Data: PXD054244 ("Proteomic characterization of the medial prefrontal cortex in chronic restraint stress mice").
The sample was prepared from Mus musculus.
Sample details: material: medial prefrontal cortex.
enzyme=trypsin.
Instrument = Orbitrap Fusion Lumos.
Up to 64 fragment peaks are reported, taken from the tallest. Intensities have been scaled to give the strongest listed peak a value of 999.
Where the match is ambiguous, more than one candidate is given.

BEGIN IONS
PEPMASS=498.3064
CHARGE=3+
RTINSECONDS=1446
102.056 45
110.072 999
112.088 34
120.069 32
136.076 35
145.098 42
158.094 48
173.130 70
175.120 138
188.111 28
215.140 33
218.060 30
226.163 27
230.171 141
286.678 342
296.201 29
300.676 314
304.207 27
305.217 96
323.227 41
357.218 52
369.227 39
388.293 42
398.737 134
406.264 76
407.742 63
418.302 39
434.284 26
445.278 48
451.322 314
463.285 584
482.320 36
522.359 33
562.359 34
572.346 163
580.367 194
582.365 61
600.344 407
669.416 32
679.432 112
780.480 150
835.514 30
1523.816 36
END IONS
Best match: [TMTpro]-TGHITVEK[TMTpro]
Certainty: 0.99
Monoisotopic mass: 1491.8906 Da; Precursor error: +4.5 ppm; Share of listed intensity explained: 73%; Backbone bonds with an ion: 7 of 7; Protein's organism: Mus musculus; Order not fixed by the main ion series: none
Explained peaks:
mz,ion
102.056,imm(E)
110.072,imm(H)
215.140,int. IT
226.163,y1^2+
300.676,b3^2+
305.217,tag ion
357.218,b4^2+
398.737,b5-H2O^2+
406.264,b1
407.742,b5^2+
445.278,b2-H2O
451.322,y1
463.285,b2
562.359,y2-H2O
572.346,a3
580.367,y2
600.344,b3
679.432,y3
780.480,y4